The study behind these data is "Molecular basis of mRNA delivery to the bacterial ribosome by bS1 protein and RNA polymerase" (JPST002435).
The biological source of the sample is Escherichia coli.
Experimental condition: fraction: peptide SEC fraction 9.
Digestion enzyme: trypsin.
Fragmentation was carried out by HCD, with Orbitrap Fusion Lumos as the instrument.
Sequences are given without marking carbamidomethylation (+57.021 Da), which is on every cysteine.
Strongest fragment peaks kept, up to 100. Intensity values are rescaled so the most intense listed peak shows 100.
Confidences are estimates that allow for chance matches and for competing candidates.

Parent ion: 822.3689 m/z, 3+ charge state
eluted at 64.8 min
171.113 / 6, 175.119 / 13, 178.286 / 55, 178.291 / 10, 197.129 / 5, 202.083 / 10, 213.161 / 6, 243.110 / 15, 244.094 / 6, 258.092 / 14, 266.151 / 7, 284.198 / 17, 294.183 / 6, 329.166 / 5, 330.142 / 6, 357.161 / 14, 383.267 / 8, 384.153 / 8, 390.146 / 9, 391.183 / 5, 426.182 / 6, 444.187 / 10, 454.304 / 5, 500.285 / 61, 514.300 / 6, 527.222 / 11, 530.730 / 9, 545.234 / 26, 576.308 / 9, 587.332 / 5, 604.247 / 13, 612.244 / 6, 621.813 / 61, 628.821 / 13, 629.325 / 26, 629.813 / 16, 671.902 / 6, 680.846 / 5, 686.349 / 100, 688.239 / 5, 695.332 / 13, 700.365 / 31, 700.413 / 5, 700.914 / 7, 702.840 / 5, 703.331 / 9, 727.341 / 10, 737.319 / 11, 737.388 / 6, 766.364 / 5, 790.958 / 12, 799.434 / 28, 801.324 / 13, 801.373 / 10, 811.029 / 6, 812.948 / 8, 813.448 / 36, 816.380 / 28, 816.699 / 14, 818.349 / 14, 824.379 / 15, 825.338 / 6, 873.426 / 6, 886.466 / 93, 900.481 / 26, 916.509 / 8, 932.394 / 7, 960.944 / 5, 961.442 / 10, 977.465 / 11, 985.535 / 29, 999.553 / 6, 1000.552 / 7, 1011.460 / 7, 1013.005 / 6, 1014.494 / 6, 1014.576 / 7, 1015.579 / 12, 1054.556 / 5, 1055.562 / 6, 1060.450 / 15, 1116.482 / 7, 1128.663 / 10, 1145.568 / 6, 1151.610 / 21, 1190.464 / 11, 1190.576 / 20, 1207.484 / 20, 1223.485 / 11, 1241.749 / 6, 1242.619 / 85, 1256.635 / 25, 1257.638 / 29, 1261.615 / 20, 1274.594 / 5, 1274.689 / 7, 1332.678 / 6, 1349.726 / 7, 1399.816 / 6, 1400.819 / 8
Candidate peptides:
  SNQNTCINQM[+31.9898]PCVSLGEPVER (good)
Modified residues: dioxidation on M10
Elemental formula: C97H161N31O38S3
Calculated monoisotopic mass: 2464.0781 Da
Error: +2.7 ppm
Cleavages seen: 16 of 20
Species: Escherichia coli
Observed mass: 2464.085 Da
Order not shown by the fragments: S1-N2, C6-I7, P18-E20
Peak identities:
* 686.349 = y(6)
* 886.466 = y(8)
* 1242.619 = y(11)
* 621.813 = y(11) 2+
* 500.285 = y(4)
* 985.535 = y(9)
* 799.434 = y(7)
* 629.325 = y(5)
* 545.234 = b(5)
* 824.379 = y(14) 2+
* 1060.450 = b(9)
* 243.110 = internal-NQ
* 357.161 = internal-PCV
* 816.699 = prec-NH3 3+
* 818.349 = b(7)
* 258.092 = internal-PC
* 175.119 = y(1)
* 801.324 = b(7)-NH3
* 527.222 = b(5)-H2O
* 1223.485 = b(10)
* 202.083 = b(2)
* 961.442 = y(16) 2+ iso1
* 444.187 = b(4)
* 703.331 = y(12) 2+
* 932.394 = b(8)
* 1011.460 = y(17) 2+
* 1145.568 = y(10)
* 171.113 = internal-LG
* 330.142 = b(3)
* 960.944 = y(16) 2+
* 197.129 = internal-PV
* 688.239 = b(6)-NH3